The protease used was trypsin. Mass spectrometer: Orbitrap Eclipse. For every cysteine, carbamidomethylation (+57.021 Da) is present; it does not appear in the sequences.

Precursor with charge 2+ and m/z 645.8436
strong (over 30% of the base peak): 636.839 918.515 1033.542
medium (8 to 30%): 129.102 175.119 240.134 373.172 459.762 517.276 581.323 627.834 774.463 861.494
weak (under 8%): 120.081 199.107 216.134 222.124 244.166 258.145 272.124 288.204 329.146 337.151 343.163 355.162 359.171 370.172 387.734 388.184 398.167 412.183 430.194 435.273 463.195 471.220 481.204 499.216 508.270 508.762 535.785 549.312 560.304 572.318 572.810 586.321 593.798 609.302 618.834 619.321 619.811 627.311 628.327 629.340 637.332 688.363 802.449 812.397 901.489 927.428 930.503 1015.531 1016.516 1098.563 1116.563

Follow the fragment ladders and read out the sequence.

For precursor m/z 645.8436 and charge 2+: neutral mass 1289.673 Da.

The y ladder begins at 19.018 (water plus a proton) and is read from the C-terminus:
y1 175.119: +156.101 = R
y2 288.204: +113.085 = L/I
y3 435.273: +147.069 = F
y4 549.312: +114.039 = N
y6 774.463: +225.151 = maybe K + P; order not shown
y7 861.494: +87.031 = S
y8 918.515: +57.021 = G
y9 1033.542: +115.027 = D
Taking the last y ion from MH+ leaves 257.14 = maybe E + K, or R + T; order not shown

Beginning at a proton (1.007), read the b ions from the N-terminus:
b2 258.145: +257.138 = maybe E + K, or R + T; order not shown
b3 373.172: +115.027 = D
b4 430.194: +57.022 = G
b 1116.563: +686.369 = residues left unassigned
Subtract the last b ion from the whole peptide (MH+, less water): 156.11 = R

Together the steps give [257.138 Da]DGS[225.151 Da]NFLR, with each open stretch written as its mass. Mass does not tell L from I, so L stands for either.

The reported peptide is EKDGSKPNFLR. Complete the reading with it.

- EK: calculated 257.138, observed 257.138
- KP: calculated 225.148, observed 225.151
Whole peptide: calculated 1289.673 Da, measured 1289.673.

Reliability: confident
What each peak is:
mz,ion
120.08,F immonium
175.12,y1
216.13,internal SK
240.13,b2-H2O
258.15,b2
288.20,y2
355.16,b3-H2O
359.17,internal PNF
373.17,b3
387.73,y6²⁺
388.18,internal KDGS
412.18,b4-H2O
430.19,b4
435.27,y3
459.76,y8²⁺
499.22,b5-H2O
508.27,y9-H2O²⁺
508.76,y9-NH3²⁺
517.28,y9²⁺
549.31,y4
572.32,y10-H2O²⁺
572.81,y10-NH3²⁺
581.32,y10²⁺
627.31,b6-H2O
629.34,y5-NH3
636.84,parent-H2O²⁺
637.33,parent-NH3²⁺
774.46,y6
861.49,y7
901.49,y8-NH3
918.52,y8
1015.53,y9-H2O
1016.52,y9-NH3
1033.54,y9
1098.56,b10-H2O
1116.56,b10